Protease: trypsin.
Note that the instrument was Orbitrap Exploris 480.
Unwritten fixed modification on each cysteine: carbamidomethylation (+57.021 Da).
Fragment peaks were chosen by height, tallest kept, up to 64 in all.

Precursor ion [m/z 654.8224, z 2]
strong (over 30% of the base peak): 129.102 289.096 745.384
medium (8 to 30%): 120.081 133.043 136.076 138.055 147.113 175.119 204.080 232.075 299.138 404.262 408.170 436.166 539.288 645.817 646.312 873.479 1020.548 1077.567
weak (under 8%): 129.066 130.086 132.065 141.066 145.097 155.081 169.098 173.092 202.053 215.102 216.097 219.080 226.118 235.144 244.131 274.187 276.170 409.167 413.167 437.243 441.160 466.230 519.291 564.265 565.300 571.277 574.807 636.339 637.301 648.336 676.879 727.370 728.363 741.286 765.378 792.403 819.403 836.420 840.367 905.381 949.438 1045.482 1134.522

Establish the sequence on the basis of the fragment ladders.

Precursor record: m/z 654.8224 | charge 2+ | neutral mass 1307.630 Da.

y ladder, read from the C-terminal end, beginning with water plus a proton (19.018):
y1 175.119: +156.101 = R
y3 404.262: +229.143 = maybe K + T; order not shown
y4 519.291: +115.029 = D
y5 648.336: +129.045 = E
y6 745.384: +97.048 = P
y7 873.479: +128.095 = K
y8 1020.548: +147.069 = F
y9 1077.567: +57.019 = G
End of the y ladder to MH+: 231.07 = maybe A + C(+57.02); order not shown

We read the b series from the N-terminus, starting from a proton (1.007):
b2 232.075: +231.068 = maybe A + C(+57.02); order not shown
b3 289.096: +57.021 = G
b4 436.166: +147.070 = F
b5 564.265: +128.099 = K
b 905.381: +341.116 = a gap, left open
b 1134.522: +229.141 = maybe K + T; order not shown
Subtracting water and the last b ion from MH+: 156.10 = R

What the steps support is [231.068]GFKPED[229.141]R; they leave the rest open.

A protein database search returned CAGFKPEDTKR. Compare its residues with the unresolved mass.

C[+57.0215]A accounts for the 231.068 gap (calc. 231.068).
TK accounts for the 229.141 gap (calc. 229.143).
Total: 1307.629 Da calculated, 1307.630 Da from the precursor.

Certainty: 0.99
Peak labels: immonium F at 120.081 | internal-AG at 129.066 | a1 at 133.043 | y1 at 175.119 | a2 at 204.080 | b2 at 232.075 | internal-FK at 276.170 | b3 at 289.096 | y3 at 404.262 | a4 at 408.170 | b4 at 436.166 | y7^2 at 437.243 | y4 at 519.291 | y9^2 at 539.288 | b5 at 564.265 | y10^2 at 574.807 | parent-18^2 at 645.817 | parent-17^2 at 646.312 | y5 at 648.336 | y6-18 at 727.370 | y6-17 at 728.363 | y6 at 745.384 | y7 at 873.479 | b8 at 905.381 | y8 at 1020.548 | y9 at 1077.567 | b10 at 1134.522